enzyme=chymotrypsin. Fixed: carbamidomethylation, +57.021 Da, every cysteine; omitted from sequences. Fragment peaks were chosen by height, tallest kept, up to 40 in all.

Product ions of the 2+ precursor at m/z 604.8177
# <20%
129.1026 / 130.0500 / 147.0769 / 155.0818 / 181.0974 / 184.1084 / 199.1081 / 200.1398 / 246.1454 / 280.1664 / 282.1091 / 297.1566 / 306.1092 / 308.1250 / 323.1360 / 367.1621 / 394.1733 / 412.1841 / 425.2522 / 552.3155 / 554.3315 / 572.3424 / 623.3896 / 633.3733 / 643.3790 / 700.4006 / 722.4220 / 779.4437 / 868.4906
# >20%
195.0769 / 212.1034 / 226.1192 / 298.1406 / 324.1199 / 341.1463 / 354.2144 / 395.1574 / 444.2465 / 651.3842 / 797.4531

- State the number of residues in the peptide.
  Residue count: 12.

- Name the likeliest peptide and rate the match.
  NPEAPGAKPTVQ (very high)

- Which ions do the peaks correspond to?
  * 797.4531 = y8
* 444.2465 = y4
* 212.1034 = b2
* 341.1463 = b3
* 354.2144 = int. PGAK
* 324.1199 = b3-NH3
* 195.0769 = b2-NH3
* 395.1574 = b4-NH3
* 226.1192 = int. APG
* 298.1406 = int. PEA
* 147.0769 = y1
* 868.4906 = y9
* 246.1454 = y2
* 412.1841 = b4
* 700.4006 = y7
* 323.1360 = b3-H2O
* 572.3424 = y5
* 199.1081 = int. PT
* 200.1398 = int. AK
* 297.1566 = int. APGA
* 552.3155 = int. PGAKPT
* 130.0500 = y1-NH3
* 184.1084 = a2
* 554.3315 = y5-H2O
* 155.0818 = int. PG
* 394.1733 = b4-H2O
* 181.0974 = int. PT-H2O
* 779.4437 = y8-H2O
* 643.3790 = y6

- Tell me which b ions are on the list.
  b2, b3 and b4.

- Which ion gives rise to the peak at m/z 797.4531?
  m/z 797.4531: y8, the last 8 residues (PGAKPTVQ), charge 1+.

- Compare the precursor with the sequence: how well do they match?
  Compared with the calculated m/z (604.8171), the error amounts to +0.9 ppm.